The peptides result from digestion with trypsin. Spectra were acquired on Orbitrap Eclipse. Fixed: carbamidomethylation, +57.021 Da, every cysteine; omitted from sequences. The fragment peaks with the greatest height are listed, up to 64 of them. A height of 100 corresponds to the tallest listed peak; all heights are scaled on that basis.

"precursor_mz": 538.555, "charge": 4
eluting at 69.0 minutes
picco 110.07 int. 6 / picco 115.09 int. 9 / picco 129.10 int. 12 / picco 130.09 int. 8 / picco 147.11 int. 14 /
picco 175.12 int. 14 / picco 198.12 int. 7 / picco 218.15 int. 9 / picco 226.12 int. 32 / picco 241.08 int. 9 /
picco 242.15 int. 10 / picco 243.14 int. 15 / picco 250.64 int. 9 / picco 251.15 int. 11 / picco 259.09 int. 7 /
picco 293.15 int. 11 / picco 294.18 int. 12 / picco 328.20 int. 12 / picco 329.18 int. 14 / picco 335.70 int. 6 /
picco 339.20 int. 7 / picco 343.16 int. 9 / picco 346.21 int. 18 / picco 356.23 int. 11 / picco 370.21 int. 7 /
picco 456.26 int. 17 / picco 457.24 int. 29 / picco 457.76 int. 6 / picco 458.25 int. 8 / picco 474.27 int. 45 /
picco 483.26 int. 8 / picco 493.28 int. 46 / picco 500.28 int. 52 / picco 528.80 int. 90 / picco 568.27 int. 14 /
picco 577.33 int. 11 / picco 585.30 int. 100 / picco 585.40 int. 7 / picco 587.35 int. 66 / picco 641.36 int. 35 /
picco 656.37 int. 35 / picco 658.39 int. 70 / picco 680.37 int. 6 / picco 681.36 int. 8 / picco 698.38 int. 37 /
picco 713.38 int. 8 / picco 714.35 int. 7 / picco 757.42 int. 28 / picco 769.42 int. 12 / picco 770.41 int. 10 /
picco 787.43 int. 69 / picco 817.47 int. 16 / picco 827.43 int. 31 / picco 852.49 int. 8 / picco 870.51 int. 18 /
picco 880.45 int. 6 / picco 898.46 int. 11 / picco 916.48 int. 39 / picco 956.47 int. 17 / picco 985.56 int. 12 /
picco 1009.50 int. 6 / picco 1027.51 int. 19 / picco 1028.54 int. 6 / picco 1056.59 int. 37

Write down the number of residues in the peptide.
It contains 20 residues.

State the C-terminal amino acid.
Arginine, R.

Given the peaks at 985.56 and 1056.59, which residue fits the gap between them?
The observed gap, 71.03, agrees with the residue mass of alanine (A), 71.04.

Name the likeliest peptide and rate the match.
HLVRPDVPAAPQLTGVPLDR (0.99)

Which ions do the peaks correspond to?
528.80 [b10(2+)] | 500.28 [y4] | 493.28 [b9(2+)] | 1056.59 [b10] | 656.37 [y6] | 641.36 [b12(2+)] | 757.42 [y7] | 870.51 [y8] | 817.47 [b7] | 175.12 [y1] | 985.56 [b9] | 577.33 [b11(2+)] | 251.15 [b2] | 250.64 [y4(2+)] | 852.49 [y8-H2O] | 483.26 [y4-NH3] | 370.21 [y7-H2O(2+)] | 339.20 [int PQL] | 457.76 [b8(2+)] | 110.07 [imm(H)]

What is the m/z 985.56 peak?
The peak at m/z 985.56 is assigned to b9, which represents the first 9 residues (HLVRPDVPA), charge 1+.

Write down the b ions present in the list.
b2, b7, b8, b9, b10, b11 and b12.